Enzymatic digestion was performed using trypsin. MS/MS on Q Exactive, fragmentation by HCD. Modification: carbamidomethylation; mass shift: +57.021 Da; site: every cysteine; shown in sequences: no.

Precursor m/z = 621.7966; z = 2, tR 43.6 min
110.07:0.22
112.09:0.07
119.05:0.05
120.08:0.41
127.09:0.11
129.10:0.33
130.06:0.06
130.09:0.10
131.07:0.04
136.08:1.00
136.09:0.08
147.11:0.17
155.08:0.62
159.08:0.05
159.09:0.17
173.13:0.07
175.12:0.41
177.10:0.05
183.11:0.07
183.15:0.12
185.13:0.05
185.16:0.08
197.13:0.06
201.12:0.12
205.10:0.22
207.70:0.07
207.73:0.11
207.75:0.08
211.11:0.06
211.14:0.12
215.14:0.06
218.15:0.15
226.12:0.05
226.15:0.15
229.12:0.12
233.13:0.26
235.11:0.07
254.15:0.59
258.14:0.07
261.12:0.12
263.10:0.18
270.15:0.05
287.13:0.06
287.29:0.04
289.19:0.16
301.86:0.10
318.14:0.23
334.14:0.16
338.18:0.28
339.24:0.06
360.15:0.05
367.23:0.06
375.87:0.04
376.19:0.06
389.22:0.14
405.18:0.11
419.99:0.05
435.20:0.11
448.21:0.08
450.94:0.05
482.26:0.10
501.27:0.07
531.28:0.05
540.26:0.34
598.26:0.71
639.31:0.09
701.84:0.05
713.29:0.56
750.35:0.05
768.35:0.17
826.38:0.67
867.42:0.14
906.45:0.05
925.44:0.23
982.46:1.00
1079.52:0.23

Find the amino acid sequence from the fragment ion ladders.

Neutral mass 1241.579 Da (precursor m/z 621.7966, 2+).

With water plus a proton (19.018) as the starting point, the y ladder from the C-terminus reads:
y1 175.12: +156.10 = R
y3 435.20: +260.08 = a gap that fits E + M (order open)
y4 598.26: +163.06 = Y
y5 713.29: +115.03 = D
y6 826.38: +113.09 = L/I
y7 925.44: +99.06 = V
y8 982.46: +57.02 = G
y9 1079.52: +97.06 = P
Subtract the last y ion from the whole peptide (MH+): 163.07 = Y

b ions: N-terminus first, starting mass one proton (1.007):
b2 261.12: +260.11 = a gap that fits L/I + M(+15.99), or P + Y (order open)
b3 318.14: +57.02 = G

Sequence with mass gaps: YPGVLDY[260.08]R. L stands for leucine or isoleucine, which have the same mass.

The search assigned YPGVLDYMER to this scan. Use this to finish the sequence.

ME accounts for the 260.08 gap (calc. 260.083).
Its calculated mass is 1241.575 Da, and the precursor gives 1241.579.

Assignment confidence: 0.99
Peak labels:
- 112.09: imm(R-17)
- 127.09: int. PG-28
- 136.08: imm(Y)
- 155.08: int. PG
- 175.12: y1
- 201.12: int. LD-28
- 229.12: int. LD
- 233.13: a2
- 254.15: int. PGV
- 261.12: b2
- 287.13: y2-17
- 318.14: b3
- 367.23: int. PGVL
- 405.18: y6-17^2+
- 435.20: y3
- 482.26: int. PGVLD
- 540.26: y9^2+
- 598.26: y4
- 713.29: y5
- 826.38: y6
- 925.44: y7
- 982.46: y8
- 1079.52: y9